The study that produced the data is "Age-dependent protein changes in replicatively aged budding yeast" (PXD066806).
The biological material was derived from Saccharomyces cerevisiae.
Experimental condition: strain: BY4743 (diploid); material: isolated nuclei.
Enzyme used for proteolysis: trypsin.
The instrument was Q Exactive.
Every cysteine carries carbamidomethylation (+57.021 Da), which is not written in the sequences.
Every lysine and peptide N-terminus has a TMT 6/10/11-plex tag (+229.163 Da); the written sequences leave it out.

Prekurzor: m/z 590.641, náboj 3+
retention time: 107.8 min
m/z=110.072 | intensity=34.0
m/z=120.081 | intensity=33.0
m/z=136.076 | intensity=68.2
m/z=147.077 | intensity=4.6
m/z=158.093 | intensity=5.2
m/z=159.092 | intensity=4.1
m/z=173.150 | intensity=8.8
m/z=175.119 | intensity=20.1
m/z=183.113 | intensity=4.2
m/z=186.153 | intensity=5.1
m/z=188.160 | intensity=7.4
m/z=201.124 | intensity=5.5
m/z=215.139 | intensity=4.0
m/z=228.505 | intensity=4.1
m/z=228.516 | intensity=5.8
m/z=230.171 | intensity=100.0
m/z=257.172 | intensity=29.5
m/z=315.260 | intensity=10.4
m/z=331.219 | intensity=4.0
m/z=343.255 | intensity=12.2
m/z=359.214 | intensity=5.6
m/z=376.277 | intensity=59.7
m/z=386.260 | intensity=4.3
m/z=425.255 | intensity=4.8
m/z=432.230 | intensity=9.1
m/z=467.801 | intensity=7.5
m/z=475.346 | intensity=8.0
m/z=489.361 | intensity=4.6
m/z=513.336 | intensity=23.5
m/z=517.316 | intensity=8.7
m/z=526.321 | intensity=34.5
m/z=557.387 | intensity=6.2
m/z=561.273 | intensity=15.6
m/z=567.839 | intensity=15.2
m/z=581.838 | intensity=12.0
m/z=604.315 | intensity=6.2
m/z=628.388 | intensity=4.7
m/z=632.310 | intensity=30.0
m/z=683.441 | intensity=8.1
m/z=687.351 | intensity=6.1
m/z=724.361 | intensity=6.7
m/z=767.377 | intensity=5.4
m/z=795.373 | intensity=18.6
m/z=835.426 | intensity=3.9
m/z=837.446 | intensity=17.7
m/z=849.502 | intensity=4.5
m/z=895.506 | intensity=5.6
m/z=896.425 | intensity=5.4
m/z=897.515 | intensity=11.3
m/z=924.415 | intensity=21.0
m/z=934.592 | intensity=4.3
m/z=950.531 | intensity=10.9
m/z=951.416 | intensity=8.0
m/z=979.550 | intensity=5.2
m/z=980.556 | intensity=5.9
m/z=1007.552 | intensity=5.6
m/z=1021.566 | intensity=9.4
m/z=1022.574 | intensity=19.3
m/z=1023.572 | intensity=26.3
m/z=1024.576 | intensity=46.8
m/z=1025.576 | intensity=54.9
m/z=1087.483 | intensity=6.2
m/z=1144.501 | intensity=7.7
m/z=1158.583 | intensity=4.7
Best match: SDEAYEYGIHK [99%]
Modifications: only the fixed ones; Calculated mass: 1768.9038 Da; Share of listed intensity explained: 47%; Source protein: Pre-mRNA-splicing factor ATP-dependent RNA helicase PRP43 (PRP43, P53131); Residues: 591-601; Organism: Saccharomyces cerevisiae; Measured neutral mass: 1768.901 Da; Stretches of unproven order: S1-D2
Peak identities: y1 (376.277); y2 (513.336); y2^2 (257.172); y4 (683.441); b2 (432.230); b3 (561.273); b4 (632.310); b5 (795.373); b6 (924.415); b7 (1087.483); b8 (1144.501); a4 (604.315); a5 (767.377); a6 (896.425); imm(H) (110.072); imm(Y) (136.076); cleaved tag (230.171)